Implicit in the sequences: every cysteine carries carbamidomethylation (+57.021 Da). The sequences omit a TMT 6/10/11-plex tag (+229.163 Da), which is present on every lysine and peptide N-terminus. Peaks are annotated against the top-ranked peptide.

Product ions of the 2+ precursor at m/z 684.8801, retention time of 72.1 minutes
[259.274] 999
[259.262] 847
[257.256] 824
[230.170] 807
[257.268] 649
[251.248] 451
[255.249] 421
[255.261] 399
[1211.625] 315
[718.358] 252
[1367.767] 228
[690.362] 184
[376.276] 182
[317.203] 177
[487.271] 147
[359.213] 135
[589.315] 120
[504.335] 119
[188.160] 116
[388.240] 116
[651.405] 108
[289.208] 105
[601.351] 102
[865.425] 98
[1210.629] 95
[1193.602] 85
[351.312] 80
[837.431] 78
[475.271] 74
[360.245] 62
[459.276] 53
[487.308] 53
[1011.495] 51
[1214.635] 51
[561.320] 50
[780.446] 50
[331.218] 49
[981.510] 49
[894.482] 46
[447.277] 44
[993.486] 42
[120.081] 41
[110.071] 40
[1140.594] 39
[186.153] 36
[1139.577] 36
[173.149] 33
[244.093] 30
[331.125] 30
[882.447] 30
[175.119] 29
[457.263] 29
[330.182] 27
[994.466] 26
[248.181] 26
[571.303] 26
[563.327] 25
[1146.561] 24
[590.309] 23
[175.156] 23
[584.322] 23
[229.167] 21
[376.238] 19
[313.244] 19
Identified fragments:
- 120.081: Imm-F
- 230.170: cleaved tag
- 289.208: a1
- 317.203: b1
- 360.245: a2
- 376.276: y1
- 388.240: b2
- 447.277: a3
- 457.263: b3-H2O
- 475.271: b3
- 487.308: y2-NH3
- 504.335: y2
- 561.320: a4
- 571.303: b4-H2O
- 589.315: b4
- 651.405: y3
- 690.362: a5
- 718.358: b5
- 780.446: y4
- 837.431: a6
- 865.425: b6
- 894.482: y5
- 993.486: b7
Peptide: SASNEFQK - 0.99
Modified residues: only the fixed ones
Elemental formula: C54[13C]8H99N13[15N]2O19
Precursor mass error: +0.4 ppm
Backbone bonds with an ion: 7 of 7
Protein match: Neural cell adhesion molecule (MGAL_10B029499, A0A8B6EE91)
Position in protein: 656-663
Species: Mytilus galloprovincialis

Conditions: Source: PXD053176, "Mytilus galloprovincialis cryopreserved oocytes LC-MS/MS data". The sample was prepared from Mytilus galloprovincialis. Conditions of this sample: material: oocytes; multiplexed conditions: seawater control, DMSO 1.5 M, ethylene glycol 1.5 M, each cryoprotectant with flash freezing or monitored slow freezing; fraction: 4. Proteolysis was carried out with trypsin. Mass spectrometer: LTQ Orbitrap Elite.